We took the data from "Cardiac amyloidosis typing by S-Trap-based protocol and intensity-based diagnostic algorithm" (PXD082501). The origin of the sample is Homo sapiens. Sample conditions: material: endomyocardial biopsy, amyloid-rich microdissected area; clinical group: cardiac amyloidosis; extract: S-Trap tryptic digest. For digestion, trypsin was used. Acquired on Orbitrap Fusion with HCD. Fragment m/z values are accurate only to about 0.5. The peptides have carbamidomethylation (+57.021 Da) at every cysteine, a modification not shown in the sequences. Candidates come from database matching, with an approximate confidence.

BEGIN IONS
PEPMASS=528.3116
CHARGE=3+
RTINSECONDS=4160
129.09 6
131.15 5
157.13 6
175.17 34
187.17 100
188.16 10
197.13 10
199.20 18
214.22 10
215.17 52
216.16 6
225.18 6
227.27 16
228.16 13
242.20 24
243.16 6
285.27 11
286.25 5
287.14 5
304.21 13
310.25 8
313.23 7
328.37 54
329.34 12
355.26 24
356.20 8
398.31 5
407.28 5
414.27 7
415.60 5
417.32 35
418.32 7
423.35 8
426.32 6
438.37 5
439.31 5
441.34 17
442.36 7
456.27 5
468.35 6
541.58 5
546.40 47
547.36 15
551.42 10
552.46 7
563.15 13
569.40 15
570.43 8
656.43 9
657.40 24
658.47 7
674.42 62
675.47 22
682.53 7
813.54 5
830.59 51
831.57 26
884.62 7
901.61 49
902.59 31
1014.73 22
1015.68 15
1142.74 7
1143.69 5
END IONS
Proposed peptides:
1) TLLLQIAK[Formyl]QELER (prob. 0.90)
Calculated monoisotopic mass: 1581.9090 Da
Mass error: +2.5 ppm
Share of listed intensity explained: 73%
Protein's organism: Homo sapiens
Residues the ladder does not order: T1-L2
Ions assigned: {"y1-H2O": 157.13, "y1": 175.17, "a2": 187.17, "b2-H2O": 197.13, "b2": 215.17, "b5^2": 285.27, "y2": 304.21, "b3-H2O": 310.25, "b3": 328.37, "y3": 417.32, "y3 M+1": 418.32, "b4-H2O": 423.35, "b4": 441.34, "y4": 546.40, "y4 M+1": 547.36, "b5-H2O": 551.42, "b5": 569.40, "y5-H2O": 656.43, "y5-NH3": 657.40, "y5-NH3 M+1": 658.47, "y5": 674.42, "y5 M+1": 675.47, "b6": 682.53, "y6": 830.59, "y6 M+1": 831.57, "y7": 901.61, "y7 M+1": 902.59, "y8": 1014.73, "y8 M+1": 1015.68, "y9": 1142.74, "y9 M+1": 1143.69}